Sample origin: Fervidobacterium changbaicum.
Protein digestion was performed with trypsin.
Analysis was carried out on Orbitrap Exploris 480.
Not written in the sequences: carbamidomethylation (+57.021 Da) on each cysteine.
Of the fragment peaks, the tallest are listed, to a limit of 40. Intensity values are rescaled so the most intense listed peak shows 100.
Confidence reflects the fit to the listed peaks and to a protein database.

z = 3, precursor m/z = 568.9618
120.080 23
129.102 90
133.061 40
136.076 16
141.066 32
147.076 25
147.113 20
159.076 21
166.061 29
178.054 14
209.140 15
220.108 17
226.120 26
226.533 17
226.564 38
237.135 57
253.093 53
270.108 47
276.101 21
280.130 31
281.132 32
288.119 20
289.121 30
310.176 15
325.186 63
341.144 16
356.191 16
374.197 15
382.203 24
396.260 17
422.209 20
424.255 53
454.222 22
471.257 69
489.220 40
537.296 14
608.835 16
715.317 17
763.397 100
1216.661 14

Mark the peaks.
129.102	y1-H2O
136.076	imm(Y)
147.076	y2-NH3^2
147.113	y1
209.140	a2
237.135	b2
310.176	y2
341.144	internal PEN
374.197	b3
382.203	y6^2
422.209	b7^2
489.220	b4
537.296	y4
608.835	y10^2
715.317	b6
763.397	y6
1216.661	y10

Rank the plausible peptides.
VHHDPEKVPENLYK (high)

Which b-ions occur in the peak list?
b2, b3, b4, b6 and b7.